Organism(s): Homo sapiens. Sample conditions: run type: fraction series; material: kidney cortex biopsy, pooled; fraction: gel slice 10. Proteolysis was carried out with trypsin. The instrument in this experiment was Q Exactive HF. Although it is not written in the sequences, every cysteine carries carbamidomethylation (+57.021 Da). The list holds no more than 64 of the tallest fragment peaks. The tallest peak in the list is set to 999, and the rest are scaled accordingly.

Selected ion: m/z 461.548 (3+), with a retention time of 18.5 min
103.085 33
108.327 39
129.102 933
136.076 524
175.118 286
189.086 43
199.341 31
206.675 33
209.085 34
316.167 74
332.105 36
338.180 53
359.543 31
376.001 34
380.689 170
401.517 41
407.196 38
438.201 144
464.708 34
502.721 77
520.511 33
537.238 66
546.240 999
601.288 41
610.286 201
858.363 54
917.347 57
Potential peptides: {"YKSEDEANRDR": "99%"}
Elemental formula: C55H87N19O23
Calculated mass: 1381.6222 Da
Explained intensity: 65%
Cleavages seen: 7 of 10
Species: Homo sapiens
Neutral mass: 1381.622 Da
Residues the ladder does not order: A7-D10
Peak annotations: y1 175.118; y5²⁺ 316.167; y6²⁺ 380.689; y7²⁺ 438.201; y8²⁺ 502.721; y9²⁺ 546.240; y10²⁺ 610.286; y10³⁺ 407.196; y7-NH3 858.363; y9-H2O²⁺ 537.238; y10-H2O²⁺ 601.288; Y immonium 136.076